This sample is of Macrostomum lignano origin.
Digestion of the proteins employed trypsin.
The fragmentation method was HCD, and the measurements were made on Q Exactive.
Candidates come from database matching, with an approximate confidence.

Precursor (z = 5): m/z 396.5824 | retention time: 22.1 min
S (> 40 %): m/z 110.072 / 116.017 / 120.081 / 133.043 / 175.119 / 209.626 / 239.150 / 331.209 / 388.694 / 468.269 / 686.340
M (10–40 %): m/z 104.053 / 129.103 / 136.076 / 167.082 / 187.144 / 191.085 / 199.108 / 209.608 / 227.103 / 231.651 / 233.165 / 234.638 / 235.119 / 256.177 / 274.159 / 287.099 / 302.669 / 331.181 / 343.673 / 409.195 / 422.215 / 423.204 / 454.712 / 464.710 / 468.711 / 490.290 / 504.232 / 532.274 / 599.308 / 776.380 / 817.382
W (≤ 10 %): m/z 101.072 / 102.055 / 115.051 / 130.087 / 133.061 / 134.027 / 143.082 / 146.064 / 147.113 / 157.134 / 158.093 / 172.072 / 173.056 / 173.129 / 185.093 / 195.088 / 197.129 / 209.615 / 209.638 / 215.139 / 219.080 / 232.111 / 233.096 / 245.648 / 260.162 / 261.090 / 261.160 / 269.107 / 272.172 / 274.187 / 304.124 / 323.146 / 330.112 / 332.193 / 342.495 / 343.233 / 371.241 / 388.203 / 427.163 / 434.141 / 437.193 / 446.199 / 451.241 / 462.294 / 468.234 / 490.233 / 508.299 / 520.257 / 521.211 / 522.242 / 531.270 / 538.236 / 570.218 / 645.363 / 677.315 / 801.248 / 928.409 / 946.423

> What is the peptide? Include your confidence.
VRPHGGGDC(cam)PEMSMHGVR, 0.99

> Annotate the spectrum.
388.69,b8^2+
331.21,y3
110.07,imm. H
239.15,b2-NH3
468.27,y4
133.04,imm. C(cam)
686.34,y6
175.12,y1
490.29,b4
234.64,y4^2+
104.05,imm. M
776.38,b8
256.18,b2
331.18,b7^2+
227.10,internal PE
199.11,internal PE-CO
464.71,y8-H2O^2+
468.71,b9^2+
343.67,y6^2+
409.20,y7^2+
817.38,y7
599.31,y5
302.67,b6^2+
287.10,internal GGGD
191.09,internal MS-CO
274.16,b5^2+
235.12,internal PH
522.24,y9^2+
521.21,internal PHGGGD
946.42,y8
245.65,b4^2+
158.09,y1-NH3
172.07,internal GGG
274.19,y2
219.08,internal MS
115.05,internal GG
233.10,internal EM-CO
462.29,a4
269.11,internal MH
195.09,internal HG
928.41,y8-H2O
173.06,internal GD
102.06,imm. E
451.24,y4-NH3
261.09,internal EM

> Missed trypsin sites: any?
No.

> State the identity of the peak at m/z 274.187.
m/z 274.187: y2, the last 2 residues (VR), charge 1+.